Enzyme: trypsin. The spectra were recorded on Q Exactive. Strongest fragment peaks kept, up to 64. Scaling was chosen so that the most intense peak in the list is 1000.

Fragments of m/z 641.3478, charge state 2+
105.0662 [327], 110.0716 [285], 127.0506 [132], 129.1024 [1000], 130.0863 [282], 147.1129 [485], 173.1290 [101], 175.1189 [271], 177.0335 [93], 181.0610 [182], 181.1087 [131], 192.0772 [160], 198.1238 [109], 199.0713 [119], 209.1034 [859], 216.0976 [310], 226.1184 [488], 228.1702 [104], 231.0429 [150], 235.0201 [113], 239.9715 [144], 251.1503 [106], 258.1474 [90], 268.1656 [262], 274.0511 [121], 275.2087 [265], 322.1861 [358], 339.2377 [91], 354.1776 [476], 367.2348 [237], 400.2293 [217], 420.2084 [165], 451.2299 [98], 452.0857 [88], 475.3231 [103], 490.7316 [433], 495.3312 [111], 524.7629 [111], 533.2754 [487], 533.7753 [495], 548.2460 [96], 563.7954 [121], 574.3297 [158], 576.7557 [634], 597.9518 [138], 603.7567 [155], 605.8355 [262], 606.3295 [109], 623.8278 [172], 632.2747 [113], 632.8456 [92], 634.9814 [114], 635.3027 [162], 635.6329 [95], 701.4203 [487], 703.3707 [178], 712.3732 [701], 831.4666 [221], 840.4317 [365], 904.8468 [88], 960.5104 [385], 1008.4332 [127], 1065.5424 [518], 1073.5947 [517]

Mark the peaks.
ion	m/z
y1+	175.1189
y5+	574.3297
y6+	703.3707
y7+	831.4666
y8+	960.5104
y9+	1073.5947
y10++	605.8355
b2+	209.1034
b3+	322.1861
b4+	451.2299
a2+	181.1087
H immonium	110.0716

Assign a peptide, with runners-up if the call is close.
{"AHLEKESIAQR": "99%"}

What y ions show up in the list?
y1, y5, y6, y7, y8, y9 and y10.

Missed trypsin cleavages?
Uncut after K5; total 1.